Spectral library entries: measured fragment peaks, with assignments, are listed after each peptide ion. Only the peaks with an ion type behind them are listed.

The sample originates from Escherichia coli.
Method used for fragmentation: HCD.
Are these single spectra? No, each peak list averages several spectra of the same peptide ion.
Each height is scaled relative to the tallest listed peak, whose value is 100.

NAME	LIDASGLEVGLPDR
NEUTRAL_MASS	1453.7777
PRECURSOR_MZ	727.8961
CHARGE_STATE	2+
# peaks
175.12 | 22.09 y1
199.18 | 83.30 a2
227.18 | 26.20 b2
274.10 | 4.56 internal DAS
342.20 | 32.93 b3
370.17 | 6.42 y3-NH3
385.25 | 3.81 a4
413.24 | 5.73 b4
539.28 | 3.70 b6-H2O
656.37 | 33.79 y6
767.40 | 3.55 y7-H2O
785.41 | 41.26 y7
1042.55 | 52.83 y10
1113.59 | 28.39 y11
1210.61 | 6.21 y12-H2O
1228.61 | 100.00 y12
1341.70 | 3.96 y13
END
Confidence: firm